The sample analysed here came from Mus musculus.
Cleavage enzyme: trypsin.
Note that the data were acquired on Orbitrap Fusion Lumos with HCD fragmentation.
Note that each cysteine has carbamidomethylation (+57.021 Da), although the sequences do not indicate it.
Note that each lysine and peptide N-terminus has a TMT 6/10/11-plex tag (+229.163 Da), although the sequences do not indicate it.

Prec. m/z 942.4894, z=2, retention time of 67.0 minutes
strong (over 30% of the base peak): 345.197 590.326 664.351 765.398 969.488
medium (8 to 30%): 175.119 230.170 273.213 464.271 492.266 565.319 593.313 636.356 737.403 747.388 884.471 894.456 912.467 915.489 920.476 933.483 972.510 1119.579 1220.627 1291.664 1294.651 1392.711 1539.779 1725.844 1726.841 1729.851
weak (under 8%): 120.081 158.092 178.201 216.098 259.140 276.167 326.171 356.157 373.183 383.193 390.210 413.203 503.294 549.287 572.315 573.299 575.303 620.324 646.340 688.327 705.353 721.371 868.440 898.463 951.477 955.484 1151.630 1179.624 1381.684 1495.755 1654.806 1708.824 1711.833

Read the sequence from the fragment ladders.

From precursor m/z 942.4894 and charge 2+, the neutral mass comes to 1882.964 Da.

y series, reading in from the C-terminus, initial value water plus a proton (19.018):
y1 175.119: +156.101 = R
y2 276.167: +101.048 = T
y3 390.210: +114.043 = N
y4 503.294: +113.084 = L/I
y5 590.326: +87.032 = S
y6 705.353: +115.027 = D
y8 915.489: +210.136 = a gap that may be L/I + P (this step gives no order)
y9 972.510: +57.021 = G
y10 1119.579: +147.069 = F
y11 1220.627: +101.048 = T
y12 1291.664: +71.037 = A
y13 1392.711: +101.047 = T
y14 1539.779: +147.068 = F
Subtracting the last y ion from MH+: 344.19 = D with the terminal +229.16

b fragments, read from the N-terminus, starting with one proton (1.007):
b1 345.197: +344.190 = D with the terminal +229.16
b2 492.266: +147.069 = F
b3 593.313: +101.047 = T
b4 664.351: +71.038 = A
b5 765.398: +101.047 = T
b6 912.467: +147.069 = F
b7 969.488: +57.021 = G
b9 1179.624: +210.136 = a gap that may be L/I + P (this step gives no order)
b10 1294.651: +115.027 = D
b11 1381.684: +87.033 = S

So far the sequence reads DFTATFG{210.136}DSLNTR, with masses in place of the unread parts. L = Leu or Ile.

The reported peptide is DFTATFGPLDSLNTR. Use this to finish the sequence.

210.136: PL, 210.137 by calculation
The whole peptide comes to 1882.963 Da, against 1882.964 measured.

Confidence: 99%
Labelled peaks: {"120.081": "immonium F", "158.092": "y_1-17", "175.119": "y_1", "216.098": "int(NT)", "230.170": "tag ion", "259.140": "y_2-17", "276.167": "y_2", "326.171": "int(PLD)", "345.197": "b_1", "373.183": "y_3-17", "383.193": "int(GPLD)", "390.210": "y_3", "413.203": "int(PLDS)", "464.271": "a_2", "492.266": "b_2", "503.294": "y_4", "565.319": "a_3", "572.315": "y_5-18", "573.299": "y_5-17", "575.303": "b_3-18", "590.326": "y_5", "593.313": "b_3", "636.356": "a_4", "646.340": "y_12^2", "664.351": "b_4", "688.327": "y_6-17", "705.353": "y_6", "737.403": "a_5", "747.388": "b_5-18", "765.398": "b_5", "884.471": "a_6", "894.456": "b_6-18", "898.463": "y_8-17", "912.467": "b_6", "915.489": "y_8", "933.483": "precursor-18^2", "951.477": "b_7-18", "955.484": "y_9-17", "969.488": "b_7", "972.510": "y_9", "1119.579": "y_10", "1151.630": "a_9", "1179.624": "b_9", "1220.627": "y_11", "1291.664": "y_12", "1294.651": "b_10", "1381.684": "b_11", "1392.711": "y_13", "1539.779": "y_14"}